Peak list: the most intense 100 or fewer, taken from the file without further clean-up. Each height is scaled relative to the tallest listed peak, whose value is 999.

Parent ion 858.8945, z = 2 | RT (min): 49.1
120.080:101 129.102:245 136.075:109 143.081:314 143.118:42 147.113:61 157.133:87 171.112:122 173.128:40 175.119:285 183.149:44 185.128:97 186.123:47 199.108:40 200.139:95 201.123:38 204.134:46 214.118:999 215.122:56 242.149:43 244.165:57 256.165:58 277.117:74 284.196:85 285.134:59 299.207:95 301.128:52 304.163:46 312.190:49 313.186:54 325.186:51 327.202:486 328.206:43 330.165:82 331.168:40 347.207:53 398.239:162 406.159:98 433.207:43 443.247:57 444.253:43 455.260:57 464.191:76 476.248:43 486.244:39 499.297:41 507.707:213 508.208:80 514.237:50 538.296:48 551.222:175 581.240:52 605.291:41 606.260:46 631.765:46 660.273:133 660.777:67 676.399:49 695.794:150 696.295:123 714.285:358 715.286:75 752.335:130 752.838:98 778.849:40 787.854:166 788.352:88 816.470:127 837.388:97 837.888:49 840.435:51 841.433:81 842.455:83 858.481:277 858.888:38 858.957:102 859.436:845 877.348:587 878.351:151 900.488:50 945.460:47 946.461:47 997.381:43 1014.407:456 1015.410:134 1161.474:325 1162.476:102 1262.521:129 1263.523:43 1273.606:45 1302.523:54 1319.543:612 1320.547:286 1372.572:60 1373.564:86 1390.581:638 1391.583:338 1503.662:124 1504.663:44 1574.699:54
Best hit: (carb)-VALAGTFHYYSC(cam)ER
Match probability: 0.99
Mods: carbamylation on the N-terminus and carbamidomethylation on C12; Theoretical neutral mass: 1715.7726 Da; Precursor error: +1.1 ppm; Cleavages seen: 13 of 13; Species: Homo sapiens; Order not fixed by the main ion series: none
Fragment matches:
120.080 imm(F)
136.075 imm(Y)
143.081 b1
157.133 internal AL-28
175.119 y1
185.128 internal AL
186.123 a2
214.118 b2
215.122 b2 13C
242.149 internal LAG
256.165 internal ALA
285.134 internal FH
299.207 a3
301.128 internal HY
304.163 y2
313.186 internal ALAG
327.202 b3
328.206 b3 13C
398.239 b4
455.260 b5
464.191 y3
507.707 y7^2+
508.208 y7^2+ 13C
538.296 b6-18
551.222 y4
581.240 y8^2+
631.765 y9^2+
660.273 y10^2+
660.777 y10^2+ 13C
695.794 y11^2+
696.295 y11^2+ 13C
714.285 y5
715.286 y5 13C
752.335 y12^2+
752.838 y12^2+ 13C
778.849 y13-18^2+
787.854 y13^2+
788.352 y13^2+ 13C
840.435 b8
858.888 precursor^2+
877.348 y6
878.351 y6 13C
997.381 y7-17
1014.407 y7
1015.410 y7 13C
1161.474 y8
1162.476 y8 13C
1262.521 y9
1263.523 y9 13C
1302.523 y10-17
1319.543 y10
1320.547 y10 13C
1372.572 y11-18
1373.564 y11-17
1390.581 y11
1391.583 y11 13C
1503.662 y12
1504.663 y12 13C
1574.699 y13

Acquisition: The sample is from Homo sapiens. The protease used was trypsin. Fragmentation mode: HCD.